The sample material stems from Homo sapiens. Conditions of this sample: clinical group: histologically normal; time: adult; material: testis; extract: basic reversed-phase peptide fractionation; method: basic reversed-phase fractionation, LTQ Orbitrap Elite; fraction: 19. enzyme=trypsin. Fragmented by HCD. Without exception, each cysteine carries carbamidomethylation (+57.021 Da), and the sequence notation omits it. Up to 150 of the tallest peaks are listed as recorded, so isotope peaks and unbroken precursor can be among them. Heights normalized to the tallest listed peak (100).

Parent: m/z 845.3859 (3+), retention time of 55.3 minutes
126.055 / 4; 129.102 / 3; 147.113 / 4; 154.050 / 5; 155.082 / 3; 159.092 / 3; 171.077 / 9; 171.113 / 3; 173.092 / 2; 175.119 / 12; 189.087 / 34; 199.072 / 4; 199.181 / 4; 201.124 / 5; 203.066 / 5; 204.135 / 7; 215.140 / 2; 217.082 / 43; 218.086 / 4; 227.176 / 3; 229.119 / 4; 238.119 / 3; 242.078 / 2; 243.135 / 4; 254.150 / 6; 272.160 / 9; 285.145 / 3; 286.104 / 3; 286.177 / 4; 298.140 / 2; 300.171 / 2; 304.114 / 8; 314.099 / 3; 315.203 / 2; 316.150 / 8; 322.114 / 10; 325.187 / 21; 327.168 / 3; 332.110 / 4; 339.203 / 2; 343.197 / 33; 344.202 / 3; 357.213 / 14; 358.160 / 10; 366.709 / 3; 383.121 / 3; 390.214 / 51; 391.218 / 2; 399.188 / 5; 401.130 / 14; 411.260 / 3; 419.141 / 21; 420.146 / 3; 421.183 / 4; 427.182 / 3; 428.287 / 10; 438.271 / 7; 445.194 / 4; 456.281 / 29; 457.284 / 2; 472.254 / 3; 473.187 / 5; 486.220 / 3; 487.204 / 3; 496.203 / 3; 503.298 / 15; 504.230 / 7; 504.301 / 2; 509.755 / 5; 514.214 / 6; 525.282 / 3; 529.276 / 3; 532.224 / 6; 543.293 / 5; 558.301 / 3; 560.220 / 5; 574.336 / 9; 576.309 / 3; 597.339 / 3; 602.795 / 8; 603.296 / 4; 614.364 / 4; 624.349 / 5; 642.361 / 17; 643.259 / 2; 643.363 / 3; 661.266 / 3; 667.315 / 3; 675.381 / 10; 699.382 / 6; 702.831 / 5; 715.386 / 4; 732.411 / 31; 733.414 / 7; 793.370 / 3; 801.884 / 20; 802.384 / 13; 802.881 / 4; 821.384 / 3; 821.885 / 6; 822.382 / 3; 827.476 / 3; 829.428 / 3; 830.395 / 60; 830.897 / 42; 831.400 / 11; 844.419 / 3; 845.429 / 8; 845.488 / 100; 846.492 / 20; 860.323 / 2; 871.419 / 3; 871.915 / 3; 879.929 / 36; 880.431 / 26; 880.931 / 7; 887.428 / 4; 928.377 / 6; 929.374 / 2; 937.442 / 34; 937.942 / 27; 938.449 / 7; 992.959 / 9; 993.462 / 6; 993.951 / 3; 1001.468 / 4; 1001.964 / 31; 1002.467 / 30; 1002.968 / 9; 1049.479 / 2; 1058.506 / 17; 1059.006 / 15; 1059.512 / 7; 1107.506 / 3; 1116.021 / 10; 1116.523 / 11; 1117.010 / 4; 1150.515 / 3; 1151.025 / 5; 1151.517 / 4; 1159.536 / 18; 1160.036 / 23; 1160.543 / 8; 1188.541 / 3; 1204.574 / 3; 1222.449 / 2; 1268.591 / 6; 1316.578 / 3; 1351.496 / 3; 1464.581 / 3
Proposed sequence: SESDLEDVGPTAEWNGDGSGSLRR - 99%
Modified residues: none | Calculated mass: 2533.1317 Da | Taxon: Homo sapiens | Order not fixed by the main ion series: S1-E2, P10-T11, N15-D17, G18-R23
Interpreted peaks: 155.082: internal GP, 159.092: immonium W, 173.092: internal TA, 175.119: y1, 189.087: a2, 199.072: b2-18, 201.124: internal SL, 203.066: internal SD, 215.140: internal LE-28, 217.082: b2, 218.086: b2 isotope, 229.119: internal DL, 243.135: internal LE, 254.150: internal VGP, 286.104: b3-18, 298.140: internal SDL-18, 304.114: b3, 314.099: internal ESD-18, 316.150: internal SDL, 327.168: internal GPTA, 332.110: internal ESD, 358.160: internal DLE, 366.709: y7^2, 399.188: internal PTAE, 401.130: b4-18, 419.141: b4, 420.146: b4 isotope, 445.194: internal ESDL, 473.187: internal DLED, 504.230: a5, 509.755: y10^2, 514.214: b5-18, 532.224: b5, 602.795: y11^2, 603.296: y11^2 isotope, 643.259: b6-18, 661.266: b6, 667.315: y12^2, 702.831: y13^2, 715.386: y7-17, 732.411: y7, 733.414: y7 isotope, 793.370: y15-17^2, 801.884: y15^2, 802.384: y15^2 isotope, 802.881: y15^2 2nd isotope, 821.384: y16-18^2, 821.885: y16-17^2, 822.382: y16-17^2 isotope, 829.428: y8-18, 830.395: y16^2, 830.897: y16^2 isotope, 831.400: y16^2 2nd isotope, 871.419: y17-17^2, 871.915: y17-17^2 isotope, 879.929: y17^2, 880.431: y17^2 isotope, 880.931: y17^2 2nd isotope, 887.428: y9-17, 937.442: y18^2, 937.942: y18^2 isotope, 938.449: y18^2 2nd isotope, 992.959: y19-18^2, 993.462: y19-18^2 isotope, 1001.468: y10-17, 1001.964: y19^2, 1002.467: y19^2 isotope, 1002.968: y19^2 2nd isotope, 1058.506: y20^2, 1059.006: y20^2 isotope, 1059.512: y20^2 2nd isotope, 1107.506: y21-17^2, 1116.021: y21^2, 1116.523: y21^2 isotope, 1159.536: y22^2, 1160.036: y22^2 isotope, 1160.543: y22^2 2nd isotope, 1204.574: y11